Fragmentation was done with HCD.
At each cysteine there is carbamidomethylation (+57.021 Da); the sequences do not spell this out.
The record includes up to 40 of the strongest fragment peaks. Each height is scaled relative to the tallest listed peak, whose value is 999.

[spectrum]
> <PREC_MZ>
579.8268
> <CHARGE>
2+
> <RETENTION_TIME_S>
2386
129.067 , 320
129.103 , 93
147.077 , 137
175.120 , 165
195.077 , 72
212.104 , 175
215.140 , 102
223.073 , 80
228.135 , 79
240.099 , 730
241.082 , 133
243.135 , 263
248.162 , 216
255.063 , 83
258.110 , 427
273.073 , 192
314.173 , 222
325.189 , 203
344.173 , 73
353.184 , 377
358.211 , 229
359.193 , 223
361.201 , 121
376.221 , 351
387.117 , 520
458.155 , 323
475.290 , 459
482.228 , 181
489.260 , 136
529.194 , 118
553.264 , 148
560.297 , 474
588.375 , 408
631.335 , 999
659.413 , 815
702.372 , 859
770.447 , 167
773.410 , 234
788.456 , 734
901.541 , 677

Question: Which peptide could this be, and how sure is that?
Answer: EQLEALVQTK
Probability correct: 99%

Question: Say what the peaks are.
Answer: 129.103 -> y1-H2O | 215.140 -> LE-CO internal | 228.135 -> VQ internal | 240.099 -> b2-H2O | 241.082 -> b2-NH3 | 243.135 -> LE internal | 248.162 -> y2 | 258.110 -> b2 | 314.173 -> LEA internal | 353.184 -> b3-H2O | 358.211 -> y3-H2O | 359.193 -> y3-NH3 | 376.221 -> y3 | 475.290 -> y4 | 482.228 -> b4-H2O | 553.264 -> b5-H2O | 588.375 -> y5 | 659.413 -> y6 | 770.447 -> y7-H2O | 788.456 -> y7 | 901.541 -> y8

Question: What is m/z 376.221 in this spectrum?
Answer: Assignment for m/z 376.221: y3, i.e. the last 3 residues (QTK), charge 1+.

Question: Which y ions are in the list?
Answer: y2, y3, y4, y5, y6, y7 and y8.